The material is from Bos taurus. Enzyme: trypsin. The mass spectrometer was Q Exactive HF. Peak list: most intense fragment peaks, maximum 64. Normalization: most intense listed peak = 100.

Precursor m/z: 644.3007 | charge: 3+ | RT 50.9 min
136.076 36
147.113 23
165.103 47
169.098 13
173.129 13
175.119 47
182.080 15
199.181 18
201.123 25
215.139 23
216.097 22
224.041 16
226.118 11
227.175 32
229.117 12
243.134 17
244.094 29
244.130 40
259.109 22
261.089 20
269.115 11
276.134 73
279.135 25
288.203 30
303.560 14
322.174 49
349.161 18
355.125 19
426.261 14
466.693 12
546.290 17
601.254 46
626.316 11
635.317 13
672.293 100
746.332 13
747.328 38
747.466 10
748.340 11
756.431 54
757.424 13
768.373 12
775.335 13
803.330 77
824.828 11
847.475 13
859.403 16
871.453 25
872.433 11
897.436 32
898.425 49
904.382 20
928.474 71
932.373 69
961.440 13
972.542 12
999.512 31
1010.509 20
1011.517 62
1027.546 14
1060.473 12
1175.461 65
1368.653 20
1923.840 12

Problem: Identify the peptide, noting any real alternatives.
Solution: REEGEAMEAGDLPEELR
Reliability: firm, 99%
Runners-up: nothing close

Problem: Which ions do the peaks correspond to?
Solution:
m/z 175.119: y1
m/z 288.203: y2
m/z 546.290: y4
m/z 322.174: y5^2+
m/z 756.431: y6
m/z 871.453: y7
m/z 928.474: y8
m/z 999.512: y9
m/z 601.254: b5
m/z 672.293: b6
m/z 803.330: b7
m/z 932.373: b8
m/z 466.693: b8^2+
m/z 1175.461: b11
m/z 626.316: y5-NH3
m/z 775.335: a7
m/z 904.382: a8
m/z 201.123: int(DL-CO)
m/z 215.139: int(EL-CO)
m/z 229.117: int(DL)
m/z 243.134: int(EL)
m/z 244.094: int(AGD)
m/z 261.089: int(ME)

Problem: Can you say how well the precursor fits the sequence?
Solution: A theoretical m/z of 644.2985 puts the error at +3.3 ppm.

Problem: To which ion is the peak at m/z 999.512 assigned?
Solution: Peak at m/z 999.512, assigned y9: the last 9 residues (AGDLPEELR), charge 1+.

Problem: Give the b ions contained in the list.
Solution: b5, b6, b7, b8 and b11.

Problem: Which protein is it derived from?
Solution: Tyrosine-protein phosphatase non-receptor type 23 (PTPN23, E1BIU7), residues 730 to 746.